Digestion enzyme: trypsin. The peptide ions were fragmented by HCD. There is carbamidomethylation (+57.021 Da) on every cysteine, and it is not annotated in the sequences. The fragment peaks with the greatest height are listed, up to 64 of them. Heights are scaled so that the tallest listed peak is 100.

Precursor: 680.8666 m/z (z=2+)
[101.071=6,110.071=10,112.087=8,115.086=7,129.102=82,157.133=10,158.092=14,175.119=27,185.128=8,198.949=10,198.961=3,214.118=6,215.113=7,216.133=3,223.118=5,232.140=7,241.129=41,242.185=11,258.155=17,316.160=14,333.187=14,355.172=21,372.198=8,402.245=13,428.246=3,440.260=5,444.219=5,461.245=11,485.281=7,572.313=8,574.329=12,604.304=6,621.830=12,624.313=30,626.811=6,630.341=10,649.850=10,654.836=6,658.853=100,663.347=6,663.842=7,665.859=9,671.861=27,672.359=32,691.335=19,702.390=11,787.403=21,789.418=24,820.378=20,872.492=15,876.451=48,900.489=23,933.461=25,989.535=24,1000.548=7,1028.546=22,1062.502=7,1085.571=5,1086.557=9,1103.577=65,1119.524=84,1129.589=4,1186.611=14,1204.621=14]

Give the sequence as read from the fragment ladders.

The precursor m/z of 680.8666 at charge 2+ translates to a neutral mass of 1359.719 Da.

Beginning at water plus a proton (19.018), read the y ions from the C-terminus:
y1 175.119: +156.101 = R
y2 232.140: +57.021 = G
y3 333.187: +101.047 = T
y4 461.245: +128.058 = Q
y5 574.329: +113.084 = L/I
y6 702.390: +128.061 = Q
y7 789.418: +87.028 = S
y8 876.451: +87.033 = S
y9 989.535: +113.084 = L/I
y10 1103.577: +114.042 = N
Whole peptide (MH+) minus the last y ion: 257.15 = perhaps E + K, or R + T (order unknown)

Take a proton (1.007) as the start and read the b series from the N-terminus:
b2 258.155: +257.148 = perhaps E + K, or R + T (order unknown)
b3 372.198: +114.043 = N
b4 485.281: +113.083 = L/I
b5 572.313: +87.032 = S
b7 787.403: +215.090 = perhaps N + T, or Q + S (order unknown)
b8 900.489: +113.086 = L/I
b9 1028.546: +128.057 = Q
b10 1129.589: +101.043 = T
b11 1186.611: +57.022 = G
Between the last b ion and the whole peptide (MH+ - H2O): 156.10 = R

Partial sequence: (257.148 Da)NLSSQLQTGR. L stands for leucine or isoleucine, which have the same mass.

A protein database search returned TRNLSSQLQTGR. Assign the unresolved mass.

257.148 = TR (calculated 257.149)
The peptide's calculated mass is 1359.722 Da.

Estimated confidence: very high
Annotated peaks:
y1: 175.119
y2: 232.140
y3: 333.187
y4: 461.245
y5: 574.329
y6: 702.390
y7: 789.418
y8: 876.451
y9: 989.535
y10: 1103.577
y11²⁺: 630.341
b2: 258.155
b3: 372.198
b4: 485.281
b5: 572.313
b7: 787.403
b8: 900.489
b9: 1028.546
b10: 1129.589
b11: 1186.611
y1-NH3: 158.092
y2-NH3: 215.113
y3-NH3: 316.160
y4-NH3: 444.219
y10-H2O: 1085.571
y10-NH3: 1086.557
y11-NH3²⁺: 621.830
b2-NH3: 241.129
b3-NH3: 355.172
a8: 872.492
a9: 1000.548
prec-H2O²⁺: 671.861
prec-NH3²⁺: 672.359
imm Q: 101.071
imm R-NH3: 112.087